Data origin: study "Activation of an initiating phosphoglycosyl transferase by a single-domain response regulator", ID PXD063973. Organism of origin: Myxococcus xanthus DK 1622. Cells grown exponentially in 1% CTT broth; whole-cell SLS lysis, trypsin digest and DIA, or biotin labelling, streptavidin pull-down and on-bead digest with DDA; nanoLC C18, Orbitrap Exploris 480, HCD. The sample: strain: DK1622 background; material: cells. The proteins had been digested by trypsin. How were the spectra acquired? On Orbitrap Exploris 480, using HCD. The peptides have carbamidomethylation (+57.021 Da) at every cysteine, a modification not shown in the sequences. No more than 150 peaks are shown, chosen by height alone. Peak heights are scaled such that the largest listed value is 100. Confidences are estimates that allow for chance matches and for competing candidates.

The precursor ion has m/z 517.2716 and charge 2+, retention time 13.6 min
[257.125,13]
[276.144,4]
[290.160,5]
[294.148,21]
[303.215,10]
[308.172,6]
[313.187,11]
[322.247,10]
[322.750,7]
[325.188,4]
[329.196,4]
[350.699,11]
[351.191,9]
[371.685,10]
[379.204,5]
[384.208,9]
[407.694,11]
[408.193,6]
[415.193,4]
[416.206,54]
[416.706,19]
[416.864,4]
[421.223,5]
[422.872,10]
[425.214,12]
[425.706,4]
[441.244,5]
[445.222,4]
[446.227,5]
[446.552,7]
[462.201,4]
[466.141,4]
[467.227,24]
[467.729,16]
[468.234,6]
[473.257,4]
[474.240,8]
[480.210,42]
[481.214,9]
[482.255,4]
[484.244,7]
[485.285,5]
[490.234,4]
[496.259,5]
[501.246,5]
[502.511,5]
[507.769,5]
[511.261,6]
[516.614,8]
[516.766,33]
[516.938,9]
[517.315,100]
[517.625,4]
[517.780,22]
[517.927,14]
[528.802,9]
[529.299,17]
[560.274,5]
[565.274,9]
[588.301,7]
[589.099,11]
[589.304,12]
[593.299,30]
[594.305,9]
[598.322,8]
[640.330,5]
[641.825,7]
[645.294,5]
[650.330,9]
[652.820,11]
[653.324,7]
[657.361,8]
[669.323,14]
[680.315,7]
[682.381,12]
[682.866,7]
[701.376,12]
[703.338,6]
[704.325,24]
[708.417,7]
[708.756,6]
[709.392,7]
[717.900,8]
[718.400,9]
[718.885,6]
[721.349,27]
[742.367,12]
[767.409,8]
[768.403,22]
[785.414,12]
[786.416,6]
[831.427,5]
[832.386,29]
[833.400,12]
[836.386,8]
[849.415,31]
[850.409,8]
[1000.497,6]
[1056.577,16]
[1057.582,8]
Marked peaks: y2 +M[Oxidation]K (294.148); y4 +GE (480.210); y5 +L (593.299); y6 +Q (721.349); y7 +Q (849.415); y7++ (425.214); b3 +AIQ (313.187); b4 +Q (441.244); y4-H2O (462.201); y5-CH4SO (529.299); y6-CH4SO (657.361); y6-H2O (703.338); y6-NH3 (704.325); y7-CH4SO (785.414); y7-NH3 (832.386); y7-H2O++ (416.206); y7-H2O++ iso1 (416.706); y4 iso1 (481.214); y5 iso1 (594.305); y7-CH4SO iso1 (786.416)
Interpretation: AIQQLGEM[Oxidation]K (confidence 99%)
Modifications: oxidation on M8
Elemental formula: C43H76N12O15S
Calculated mass: 1032.5274 Da
Source protein: Conserved domain protein (MXAN_3291, Q1D783)
Observed mass: 1032.529 Da